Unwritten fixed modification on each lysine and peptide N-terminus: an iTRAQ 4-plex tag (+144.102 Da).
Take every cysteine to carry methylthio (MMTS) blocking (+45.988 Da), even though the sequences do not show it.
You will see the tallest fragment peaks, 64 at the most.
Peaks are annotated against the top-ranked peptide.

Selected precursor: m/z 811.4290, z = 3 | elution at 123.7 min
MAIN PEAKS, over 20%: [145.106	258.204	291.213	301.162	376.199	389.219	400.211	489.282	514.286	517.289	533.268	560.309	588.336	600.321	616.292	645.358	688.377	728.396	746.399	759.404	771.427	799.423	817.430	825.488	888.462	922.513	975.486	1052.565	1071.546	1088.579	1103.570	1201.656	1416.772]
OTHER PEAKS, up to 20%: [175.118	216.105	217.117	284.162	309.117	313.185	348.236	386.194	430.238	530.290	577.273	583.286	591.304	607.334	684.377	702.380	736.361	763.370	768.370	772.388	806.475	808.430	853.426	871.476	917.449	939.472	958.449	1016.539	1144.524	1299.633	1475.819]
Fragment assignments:
ion	m/z
y1	175.12
y3	376.20
y4	489.28
y5	560.31
y6	688.38
y7	759.40
y9	975.49
y10	1088.58
y11	1201.66
y13	1416.77
y15²⁺	808.43
b3	517.29
b4	588.34
b5	645.36
b6	746.40
b7	817.43
b8	888.46
b9	1016.54
b10	1103.57
y9-NH3	958.45
y10-NH3	1071.55
b6-H2O	728.40
b7-H2O	799.42
Proposed peptide: IMQAGTAAQSQLLSEAQALNSR
Reliability: confident, 99%
Competing matches: -
Modified residues: only the fixed ones | Molecular formula: C98[13C]3H174N31[15N]O35S | Monoisotopic mass: 2431.2611 Da | Precursor error: +1.7 ppm | Explained intensity: 57% | Protein's organism: Acidithiobacillus ferrooxidans | Precursor neutral mass: 2431.265 Da | Order not shown by the fragments: I1-Q3, S14-E15, N20-S21

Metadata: The analysed material came from Acidithiobacillus ferrooxidans ATCC 53993. Sample details: strain: ATCC 53993; material: cells; itraq mix: control (114), adapted to 100 mM CdSO4 (115), 60 min shock in 75 mM CdSO4 (116). Proteins were cut into peptides with trypsin. The instrument used was TripleTOF 5600.